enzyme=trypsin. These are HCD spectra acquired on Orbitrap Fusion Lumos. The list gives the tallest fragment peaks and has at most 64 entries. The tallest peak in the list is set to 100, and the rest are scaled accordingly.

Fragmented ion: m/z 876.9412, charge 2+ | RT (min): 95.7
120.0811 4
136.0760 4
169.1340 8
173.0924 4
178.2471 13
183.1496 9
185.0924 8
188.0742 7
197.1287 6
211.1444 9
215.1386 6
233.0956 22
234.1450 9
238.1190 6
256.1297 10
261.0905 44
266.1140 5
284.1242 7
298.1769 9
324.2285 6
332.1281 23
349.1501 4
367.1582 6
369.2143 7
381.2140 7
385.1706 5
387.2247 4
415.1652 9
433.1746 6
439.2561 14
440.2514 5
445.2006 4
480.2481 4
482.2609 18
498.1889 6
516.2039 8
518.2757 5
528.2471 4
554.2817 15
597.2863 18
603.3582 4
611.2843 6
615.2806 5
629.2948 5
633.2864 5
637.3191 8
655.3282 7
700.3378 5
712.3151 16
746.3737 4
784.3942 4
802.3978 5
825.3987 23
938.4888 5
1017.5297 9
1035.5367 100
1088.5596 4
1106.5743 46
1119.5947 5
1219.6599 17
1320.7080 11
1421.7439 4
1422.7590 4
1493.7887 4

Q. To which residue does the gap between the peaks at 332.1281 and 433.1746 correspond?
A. The step is 101.0465; threonine (T) has residue mass 101.0477 and matches it.

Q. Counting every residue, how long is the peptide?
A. 16 residues long.

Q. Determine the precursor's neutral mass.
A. Mass (neutral) 1751.868 Da, computed as (m/z − 1.00728) × 2.

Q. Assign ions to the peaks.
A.
- y2, 234.1450
- y3, 381.2140
- y4, 482.2609
- y5, 597.2863
- y6, 712.3151
- y7, 825.3987
- y8, 938.4888
- y9, 1035.5367
- y9^2, 518.2757
- y10, 1106.5743
- y11, 1219.6599
- y12, 1320.7080
- y13, 1421.7439
- b2, 261.0905
- b3, 332.1281
- b4, 433.1746
- y9-18, 1017.5297
- y10-18, 1088.5596
- b4-18, 415.1652
- b6-18, 629.2948
- b7-18, 700.3378
- a2, 233.0956
- int AT, 173.0924
- int PI-28, 183.1496
- int TL-18, 197.1287
- int PI, 211.1444
- int TL, 215.1386
- int PIL, 324.2285
- int ATTL, 387.2247
- int PILD, 439.2561
- int PILDD, 554.2817
- int PILDDT, 655.3282
- imm F, 120.0811
- y13 13C, 1422.7590

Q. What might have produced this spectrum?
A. MEATTLAPILDDTFSK (prob. 0.99)